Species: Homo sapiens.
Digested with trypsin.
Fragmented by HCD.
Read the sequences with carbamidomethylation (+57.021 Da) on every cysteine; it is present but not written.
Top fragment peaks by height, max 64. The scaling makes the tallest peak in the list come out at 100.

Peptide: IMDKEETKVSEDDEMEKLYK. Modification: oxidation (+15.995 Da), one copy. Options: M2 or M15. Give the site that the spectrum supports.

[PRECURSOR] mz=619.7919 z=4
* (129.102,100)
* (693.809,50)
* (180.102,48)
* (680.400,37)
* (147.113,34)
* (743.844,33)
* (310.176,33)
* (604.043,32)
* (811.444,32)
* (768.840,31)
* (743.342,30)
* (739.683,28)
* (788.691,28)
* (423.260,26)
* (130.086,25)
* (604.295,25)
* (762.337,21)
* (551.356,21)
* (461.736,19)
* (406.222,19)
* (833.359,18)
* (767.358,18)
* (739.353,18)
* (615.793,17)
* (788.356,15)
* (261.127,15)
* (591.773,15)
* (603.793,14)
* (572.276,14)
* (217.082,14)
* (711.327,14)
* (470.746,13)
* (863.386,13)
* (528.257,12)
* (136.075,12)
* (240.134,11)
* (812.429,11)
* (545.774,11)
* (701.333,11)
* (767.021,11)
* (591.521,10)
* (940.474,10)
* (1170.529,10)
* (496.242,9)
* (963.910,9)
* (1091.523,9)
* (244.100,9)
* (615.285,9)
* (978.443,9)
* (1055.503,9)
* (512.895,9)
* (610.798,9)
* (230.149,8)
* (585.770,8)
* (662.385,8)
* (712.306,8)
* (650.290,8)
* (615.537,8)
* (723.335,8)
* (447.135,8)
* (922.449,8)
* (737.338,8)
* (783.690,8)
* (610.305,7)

Modified at M2: IM[Oxidation]DKEETKVSEDDEMEKLYK. Ion(s) y11(2+) at 693.809, b13(2+) at 768.840 and y6 at 811.444: match for M2, no match for M15.

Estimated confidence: 0.99
What each peak is: y1 147.113; y2 310.176; y3 423.260; y4 551.356; y5 680.400; y6 811.444; y6(2+) 406.222; y7 940.474; y7(2+) 470.746; y8 1055.503; y8(2+) 528.257; y9 1170.529; y9(2+) 585.770; y10(2+) 650.290; y11(2+) 693.809; y12(2+) 743.342; y14(3+) 572.276; y15(2+) 922.449; y15(3+) 615.285; y18(3+) 739.353; y19(3+) 788.356; y19(4+) 591.521; b2 261.127; b6 762.337; b7 863.386; b8(2+) 496.242; b9(2+) 545.774; b12(2+) 711.327; b13(2+) 768.840; b13(3+) 512.895; b14(2+) 833.359; y1-H2O 129.102; y1-NH3 130.086; y5-H2O 662.385; y7-H2O(2+) 461.736; y16-NH3(2+) 978.443; precursor-CH4SO(4+) 603.793; precursor-NH3(4+) 615.537; internal SE 217.082; internal TK 230.149; internal SEDD 447.135; immonium Y 136.075; y19(4+) isotope 591.773; precursor-CH4SO(4+) isotope 604.043; precursor-CH4SO(4+) 2nd isotope 604.295; precursor-NH3(4+) isotope 615.793; y18(3+) isotope 739.683; y12(2+) isotope 743.844; y19(3+) isotope 788.691